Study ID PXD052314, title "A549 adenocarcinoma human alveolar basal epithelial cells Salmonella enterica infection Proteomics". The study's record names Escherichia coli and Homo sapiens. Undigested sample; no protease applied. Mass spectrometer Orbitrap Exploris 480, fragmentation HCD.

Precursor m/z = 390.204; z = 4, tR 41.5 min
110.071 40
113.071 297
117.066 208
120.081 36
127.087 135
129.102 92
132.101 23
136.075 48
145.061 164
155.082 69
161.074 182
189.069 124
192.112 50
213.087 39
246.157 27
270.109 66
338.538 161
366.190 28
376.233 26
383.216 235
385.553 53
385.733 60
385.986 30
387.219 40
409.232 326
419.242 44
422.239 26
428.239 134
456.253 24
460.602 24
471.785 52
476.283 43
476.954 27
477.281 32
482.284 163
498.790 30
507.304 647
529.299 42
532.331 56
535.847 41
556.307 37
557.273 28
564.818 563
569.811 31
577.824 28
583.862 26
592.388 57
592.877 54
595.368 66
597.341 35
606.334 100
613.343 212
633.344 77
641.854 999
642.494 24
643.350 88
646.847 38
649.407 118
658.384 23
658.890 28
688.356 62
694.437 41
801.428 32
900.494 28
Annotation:
110.071: Imm-H
117.066: a2
127.087: internal GP-CO
136.075: Imm-Y
145.061: b2
155.082: internal GP
161.074: internal GM-CO
189.069: internal GM
192.112: y3++
213.087: internal PD
246.157: y2
270.109: internal GPD
338.538: y8+++
366.190: y3-NH3
383.216: y3
409.232: y10+++
419.242: internal YRV
428.239: y11+++
482.284: y4
498.790: y8-NH3++
507.304: y8++
556.307: y9-NH3++
564.818: y9++
595.368: y5
613.343: y10++
633.344: y11-NH3++
641.854: y11++
694.437: y6
Sequence: SGMGPDYRVLVHRA (99%)
Molecular formula: C67H108N22O19S
Intensity explained: 73%
Bond coverage: 10 of 13
Protein: Proteasome subunit alpha type-2 (PSMA2, P25787)
Residues: 77-90
Taxon: Homo sapiens
Residues whose order the peaks leave open: S1-G2, Y7-R8, R13-A14